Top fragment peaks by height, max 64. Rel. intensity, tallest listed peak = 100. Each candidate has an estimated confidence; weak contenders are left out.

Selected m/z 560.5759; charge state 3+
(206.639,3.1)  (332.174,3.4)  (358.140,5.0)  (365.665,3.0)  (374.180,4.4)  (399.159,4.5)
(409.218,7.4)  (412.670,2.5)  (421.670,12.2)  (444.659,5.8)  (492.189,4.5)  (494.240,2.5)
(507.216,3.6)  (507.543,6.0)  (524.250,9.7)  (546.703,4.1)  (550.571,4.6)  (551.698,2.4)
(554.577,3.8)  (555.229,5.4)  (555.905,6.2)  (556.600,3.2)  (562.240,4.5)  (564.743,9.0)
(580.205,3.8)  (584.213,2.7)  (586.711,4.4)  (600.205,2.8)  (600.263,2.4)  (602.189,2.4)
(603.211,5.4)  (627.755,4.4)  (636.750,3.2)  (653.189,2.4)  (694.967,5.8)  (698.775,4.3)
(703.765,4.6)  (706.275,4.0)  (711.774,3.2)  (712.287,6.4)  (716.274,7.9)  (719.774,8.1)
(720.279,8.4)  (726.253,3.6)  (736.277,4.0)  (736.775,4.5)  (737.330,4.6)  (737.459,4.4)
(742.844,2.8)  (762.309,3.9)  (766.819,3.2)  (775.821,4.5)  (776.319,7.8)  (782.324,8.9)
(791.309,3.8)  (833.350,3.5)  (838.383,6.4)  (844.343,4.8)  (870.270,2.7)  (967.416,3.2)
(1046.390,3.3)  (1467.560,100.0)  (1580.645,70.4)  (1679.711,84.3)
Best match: VLGGFNSEWQDFSR, carrying a calcium ion in place of two protons (+37.947 Da) at an undetermined site - 0.40
Observed mass: 1678.706 Da
Ion assignments: y3 409.218, y4-NH3 507.216, y4 524.250, y8^2+ 546.703, parent-H2O^3+ 554.577, y6 838.383, y12 1467.560, y13 1580.645, parent 1679.711

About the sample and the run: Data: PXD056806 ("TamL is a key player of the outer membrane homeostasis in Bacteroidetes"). Sample origin: Flavobacterium johnsoniae. The protease here was trypsin. Instrument: timsTOF Pro.